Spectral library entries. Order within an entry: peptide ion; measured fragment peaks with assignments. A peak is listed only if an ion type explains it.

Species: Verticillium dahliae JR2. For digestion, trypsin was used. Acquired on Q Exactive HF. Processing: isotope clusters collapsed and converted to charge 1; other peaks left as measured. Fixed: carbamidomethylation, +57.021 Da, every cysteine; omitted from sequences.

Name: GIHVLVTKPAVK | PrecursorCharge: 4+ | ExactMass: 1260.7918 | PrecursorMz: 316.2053
m=110.072 h=36 = immonium H
m=129.102 h=100 = y1-H2O
m=130.086 h=17 = y1-NH3
m=141.102 h=5 = internal-PA-CO
m=143.118 h=26 = a2
m=147.113 h=22 = y1
m=169.098 h=29 = internal-PA
m=207.638 h=6 = y4++
m=209.139 h=8 = internal-HV-CO
m=212.139 h=5 = internal-TK-H2O
m=230.150 h=7 = internal-TK
m=237.134 h=21 = internal-HV
m=246.181 h=19 = y2
m=251.150 h=13 = internal-IH
m=268.165 h=20 = internal-PAV
m=290.161 h=17 = b3-H2O
m=308.171 h=39 = b3
m=322.211 h=7 = y6++
m=350.217 h=13 = internal-IHV
m=371.745 h=6 = y7++
m=407.238 h=19 = b4
m=414.271 h=91 = y4
m=520.325 h=7 = b5
m=542.366 h=8 = y5
m=643.413 h=19 = y6
Confidence in the match: 99%

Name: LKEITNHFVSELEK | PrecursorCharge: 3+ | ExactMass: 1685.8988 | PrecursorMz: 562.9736
m=120.081 h=19 = immonium F
m=129.103 h=100 = y1-H2O
m=130.087 h=11 = y1-NH3
m=147.113 h=17 = y1
m=197.128 h=4 = internal-IT-H2O
m=215.140 h=10 = internal-IT
m=225.159 h=3 = b2-NH3
m=242.187 h=8 = b2
m=243.133 h=7 = internal-EI
m=258.145 h=9 = y2-H2O
m=276.157 h=7 = y2
m=371.231 h=6 = b3
m=389.241 h=10 = y3
m=605.314 h=17 = y5
m=650.334 h=3 = y11-NH3++
m=704.383 h=21 = y6
m=836.459 h=7 = b7
m=851.452 h=19 = y7
m=988.508 h=18 = y8
m=1102.551 h=7 = y9
m=1203.597 h=19 = y10
m=1316.689 h=13 = y11
m=1427.713 h=28 = y12-H2O
m=1445.729 h=41 = y12
m=1556.796 h=11 = y13-NH3
m=1573.824 h=20 = y13
Confidence in the match: 99%

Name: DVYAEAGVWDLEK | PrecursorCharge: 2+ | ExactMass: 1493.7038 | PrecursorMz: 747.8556
m=129.102 h=11 = y1-H2O
m=136.076 h=100 = immonium Y
m=147.113 h=9 = y1
m=159.091 h=6 = immonium W
m=187.108 h=59 = a2
m=201.087 h=6 = internal-AE
m=207.113 h=21 = internal-YA-CO
m=215.103 h=28 = b2
m=235.108 h=24 = internal-YA
m=258.144 h=5 = y2-H2O
m=276.157 h=7 = y2
m=302.112 h=6 = internal-WD
m=364.149 h=12 = internal-YAE
m=378.167 h=28 = b3
m=389.238 h=12 = y3
m=449.204 h=11 = b4
m=504.268 h=12 = y4
m=690.346 h=29 = y5
m=789.420 h=7 = y6
m=846.436 h=35 = y7
m=917.476 h=33 = y8
m=1028.499 h=7 = y9-H2O
m=1046.508 h=19 = y9
m=1117.555 h=25 = y10
m=1280.611 h=12 = y11
Confidence in the match: 99%

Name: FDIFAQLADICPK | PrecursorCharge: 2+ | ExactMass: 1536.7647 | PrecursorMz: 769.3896
m=120.081 h=69 = immonium F
m=129.102 h=10 = y1-H2O
m=147.113 h=18 = y1
m=191.118 h=15 = internal-FA-CO
m=200.103 h=11 = internal-AQ
m=201.123 h=12 = internal-DI-CO
m=219.113 h=19 = internal-FA
m=226.154 h=12 = y2-H2O
m=229.119 h=14 = internal-DI
m=233.165 h=23 = internal-IF-CO
m=235.108 h=27 = a2
m=244.165 h=73 = y2
m=261.160 h=17 = internal-IF
m=263.103 h=100 = b2
m=300.155 h=12 = internal-LAD
m=332.196 h=7 = internal-IFA
m=347.172 h=18 = internal-FAQ
m=348.189 h=9 = a3
m=376.186 h=71 = b3
m=386.185 h=8 = y3-H2O
m=404.196 h=92 = y3
m=447.227 h=13 = internal-DIFA
m=460.184 h=8 = internal-ADIC
m=460.253 h=7 = internal-IFAQ
m=517.280 h=49 = y4
m=594.294 h=9 = b5
m=632.309 h=34 = y5
m=703.344 h=70 = y6
m=816.429 h=64 = y7
m=927.459 h=32 = y8-NH3
m=944.485 h=36 = y8
m=1015.526 h=82 = y9
m=1162.591 h=45 = y10
Confidence in the match: 99%

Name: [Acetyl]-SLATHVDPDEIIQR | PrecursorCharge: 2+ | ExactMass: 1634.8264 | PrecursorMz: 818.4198
m=175.119 h=13 = y1
m=209.139 h=7 = internal-HV-CO
m=211.118 h=4 = internal-TH-CO
m=225.124 h=19 = b2-H2O
m=237.134 h=8 = internal-HV
m=239.115 h=10 = internal-TH
m=243.134 h=17 = b2
m=303.176 h=4 = y2
m=310.151 h=3 = internal-ATH
m=314.171 h=24 = b3
m=338.182 h=6 = internal-THV
m=352.162 h=10 = internal-HVD
m=397.208 h=4 = b4-H2O
m=415.219 h=11 = b4
m=416.263 h=2 = y3
m=453.209 h=4 = internal-THVD
m=529.343 h=8 = y4
m=534.266 h=15 = b5-H2O
m=552.278 h=28 = b5
m=651.344 h=15 = b6
m=658.389 h=22 = y5
m=766.373 h=21 = b7
m=809.418 h=5 = parent-H2O++
m=809.909 h=4 = parent-NH3++
m=870.467 h=100 = y7
m=978.454 h=2 = b9
m=985.494 h=54 = y8
m=1084.564 h=46 = y9
m=1107.485 h=5 = b10
m=1221.620 h=42 = y10
m=1322.667 h=10 = y11
m=1393.699 h=3 = y12
m=1635.833 h=44 = parent
Confidence in the match: 99%